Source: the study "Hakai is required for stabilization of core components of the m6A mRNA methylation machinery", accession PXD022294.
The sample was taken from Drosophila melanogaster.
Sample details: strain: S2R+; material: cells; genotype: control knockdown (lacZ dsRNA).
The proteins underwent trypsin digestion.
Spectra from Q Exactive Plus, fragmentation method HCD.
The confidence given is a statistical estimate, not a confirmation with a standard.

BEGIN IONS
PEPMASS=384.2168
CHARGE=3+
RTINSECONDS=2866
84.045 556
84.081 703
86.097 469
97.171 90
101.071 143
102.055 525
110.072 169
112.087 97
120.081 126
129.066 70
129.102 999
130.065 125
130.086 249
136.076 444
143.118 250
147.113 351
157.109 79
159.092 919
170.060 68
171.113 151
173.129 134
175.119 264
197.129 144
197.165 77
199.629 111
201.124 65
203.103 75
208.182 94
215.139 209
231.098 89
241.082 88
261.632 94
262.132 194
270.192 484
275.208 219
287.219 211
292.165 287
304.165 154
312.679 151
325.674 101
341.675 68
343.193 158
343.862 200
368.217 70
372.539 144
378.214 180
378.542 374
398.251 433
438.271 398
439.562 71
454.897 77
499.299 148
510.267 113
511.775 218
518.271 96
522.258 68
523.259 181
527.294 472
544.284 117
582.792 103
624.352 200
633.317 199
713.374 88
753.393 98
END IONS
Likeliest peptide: RLQEWYKK
Assignment confidence: 99%
Also possible: none found
Modified residues: none | Formula: C54H83N15O13 | Theoretical neutral mass: 1149.6295 Da | Share of listed intensity explained: 66% | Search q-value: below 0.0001 | Taxon: Drosophila melanogaster | Order taken from the database: R1-L2
Peak identities: imm. E-18 = 84.045, imm. K-17 = 84.081, imm. L/I = 86.097, imm. Q = 101.071, imm. E = 102.055, imm. R-17 = 112.087, y1-18 = 129.102, y1-17 = 130.086, imm. Y = 136.076, y1 = 147.113, imm. W = 159.092, b3^2 = 199.629, b2 = 270.192, y2 = 275.208, internal-YK = 292.165, y4-17^2 = 304.165, y4^2 = 312.679, p-18^3 = 378.214, p-17^3 = 378.542, b3 = 398.251, y3 = 438.271, a4 = 499.299, b4-17 = 510.267, b4 = 527.294, y4 = 624.352, b5 = 713.374, y5 = 753.393